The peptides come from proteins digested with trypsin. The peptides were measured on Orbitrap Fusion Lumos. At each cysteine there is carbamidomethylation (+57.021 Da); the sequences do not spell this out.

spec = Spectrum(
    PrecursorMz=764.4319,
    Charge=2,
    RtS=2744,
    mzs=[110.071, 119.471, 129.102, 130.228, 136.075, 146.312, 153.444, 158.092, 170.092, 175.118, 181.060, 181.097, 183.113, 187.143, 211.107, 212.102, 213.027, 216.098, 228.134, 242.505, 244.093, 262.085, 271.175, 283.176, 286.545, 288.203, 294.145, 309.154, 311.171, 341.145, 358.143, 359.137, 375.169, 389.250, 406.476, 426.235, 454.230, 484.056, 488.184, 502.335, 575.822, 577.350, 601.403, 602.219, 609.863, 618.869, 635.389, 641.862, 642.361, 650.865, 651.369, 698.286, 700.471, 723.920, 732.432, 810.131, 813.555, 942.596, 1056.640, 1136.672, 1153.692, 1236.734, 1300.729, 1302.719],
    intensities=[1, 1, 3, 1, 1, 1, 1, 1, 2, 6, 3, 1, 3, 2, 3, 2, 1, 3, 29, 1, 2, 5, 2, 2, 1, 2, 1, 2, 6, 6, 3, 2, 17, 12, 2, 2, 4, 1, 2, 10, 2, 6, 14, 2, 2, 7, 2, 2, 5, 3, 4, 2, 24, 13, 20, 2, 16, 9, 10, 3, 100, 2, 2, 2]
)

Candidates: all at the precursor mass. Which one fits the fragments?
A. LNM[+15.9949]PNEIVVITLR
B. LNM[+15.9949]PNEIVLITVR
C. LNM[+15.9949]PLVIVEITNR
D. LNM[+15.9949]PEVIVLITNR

The answer is A, LNM[+15.9949]PNEIVVITLR.

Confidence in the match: 99%
Ion assignments:
1153.692  y10
228.134  b2
700.471  y6
732.432  p-CH4SO^2
375.169  b3
813.555  y7
601.403  y5
389.250  y3
1056.640  y9
502.335  y4
942.596  y8
618.869  y11-CH4SO^2
311.171  b3-CH4SO
175.118  y1
341.145  int(PNE)
577.350  y10^2
642.361  y11-NH3^2
262.085  int(NM[+15.9949])
454.230  int(PNEI)
651.369  y11^2 M+1
650.865  y11^2
211.107  b2-NH3
358.143  b3-NH3
216.098  int(NE-CO)
1136.672  y10-NH3
698.286  b6-NH3
244.093  int(NE)
641.862  y11-H2O^2
1300.729  y11
488.184  int(M[+15.9949]PNE)
288.203  y2
271.175  y2-NH3
359.137  int(NM[+15.9949]P)
212.102  int(PN)
1236.734  y11-CH4SO
158.092  y1-NH3